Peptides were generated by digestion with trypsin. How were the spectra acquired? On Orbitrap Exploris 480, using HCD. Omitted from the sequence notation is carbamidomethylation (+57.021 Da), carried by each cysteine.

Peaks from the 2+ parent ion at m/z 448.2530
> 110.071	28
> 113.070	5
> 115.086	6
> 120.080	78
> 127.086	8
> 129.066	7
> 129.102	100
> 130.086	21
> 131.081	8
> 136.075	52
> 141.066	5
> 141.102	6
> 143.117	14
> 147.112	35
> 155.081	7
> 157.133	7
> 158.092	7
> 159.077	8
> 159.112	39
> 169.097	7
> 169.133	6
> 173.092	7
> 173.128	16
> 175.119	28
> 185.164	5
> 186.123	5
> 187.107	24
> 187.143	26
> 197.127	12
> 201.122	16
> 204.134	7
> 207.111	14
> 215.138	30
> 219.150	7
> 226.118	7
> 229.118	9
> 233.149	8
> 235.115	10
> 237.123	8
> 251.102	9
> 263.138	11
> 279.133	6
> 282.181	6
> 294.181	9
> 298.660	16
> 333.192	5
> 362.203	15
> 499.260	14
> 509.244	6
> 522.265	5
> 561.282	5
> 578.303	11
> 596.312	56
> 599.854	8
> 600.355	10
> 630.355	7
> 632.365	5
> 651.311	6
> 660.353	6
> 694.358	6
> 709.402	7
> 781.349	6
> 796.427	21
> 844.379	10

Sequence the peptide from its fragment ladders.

Precursor neutral mass is 894.491 Da (m/z 448.2530, charge state 2+).

y series, C-terminal residue first, counted from water plus a proton (19.018):
y1 147.112: +128.094 = K
y2 204.134: +57.022 = G
y4 362.203: +158.069 = a gap, perhaps A + S, or G + T
y5 499.260: +137.057 = H
y6 596.312: +97.052 = P
y7 709.402: +113.090 = L/I
y8 796.427: +87.025 = S
Step from the final y ion to the whole peptide (MH+): 99.07 = V

Result: VSLPH[gap 158.069]GK, incomplete where a mass is shown. Any L could be I.

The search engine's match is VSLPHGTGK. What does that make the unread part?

The gap of 158.069 is GT, calculated 158.069.
Peptide mass: 894.492 Da (calculated).

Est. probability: 99%
What each peak is: 129.102 [y1-H2O+], 596.312 [y6+], 159.112 [a2+], 147.112 [y1+], 110.071 [Imm-H], 187.107 [b2+], 796.427 [y8+], 130.086 [y1-NH3+], 298.660 [y6++], 362.203 [y4+], 499.260 [y5+], 578.303 [y6-H2O+], 169.097 [b2-H2O+], 204.134 [y2+], 173.092 [y4-NH3++], 709.402 [y7+], 282.181 [b3-H2O+], 186.123 [y2-H2O+]